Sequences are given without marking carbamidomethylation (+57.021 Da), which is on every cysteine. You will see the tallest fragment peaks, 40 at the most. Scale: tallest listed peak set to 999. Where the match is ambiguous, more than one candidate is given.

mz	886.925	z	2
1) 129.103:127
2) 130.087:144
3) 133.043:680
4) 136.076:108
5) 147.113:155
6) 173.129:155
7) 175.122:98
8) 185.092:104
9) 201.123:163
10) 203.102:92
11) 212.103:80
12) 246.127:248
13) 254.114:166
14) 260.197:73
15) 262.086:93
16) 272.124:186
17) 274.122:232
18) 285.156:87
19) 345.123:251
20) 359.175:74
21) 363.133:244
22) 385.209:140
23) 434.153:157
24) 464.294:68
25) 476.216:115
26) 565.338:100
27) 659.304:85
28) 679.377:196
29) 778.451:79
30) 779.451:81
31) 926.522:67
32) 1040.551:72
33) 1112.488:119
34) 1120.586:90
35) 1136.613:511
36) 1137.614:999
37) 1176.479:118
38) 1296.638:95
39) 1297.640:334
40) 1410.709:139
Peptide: TTCLCPN[Deamidated]FVNTGFIK (0.99)
Modifications: deamidation on N7 | Molecular formula: C78H121N19O24S2 | Explained intensity: 67% | Backbone bonds with an ion: 11 of 14 | Protein: Estradiol 17-beta-dehydrogenase 11 (HSD17B11, Q8NBQ5) | Organism: Homo sapiens | Order not fixed by the main ion series: N7-F8, G12-F13
Identified fragments: 129.103 -> y1-H2O, 130.087 -> y1-NH3, 133.043 -> C(cam) immonium, 147.113 -> y1, 185.092 -> b2-H2O, 203.102 -> b2, 246.127 -> internal-CL-CO, 260.197 -> y2, 262.086 -> internal-TC, 274.122 -> internal-CL, 345.123 -> b3-H2O, 363.133 -> b3, 434.153 -> internal-CLC, 464.294 -> y4, 476.216 -> b4, 565.338 -> y5, 679.377 -> y6, 778.451 -> y7, 1040.551 -> y9, 1120.586 -> y10-NH3, 1137.614 -> y10, 1297.640 -> y11, 1410.709 -> y12

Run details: In terms of species, the sample is from Homo sapiens. Sample details: material: cell line; strain: COV318. Proteins were proteolysed with trypsin. Fragmentation used: HCD.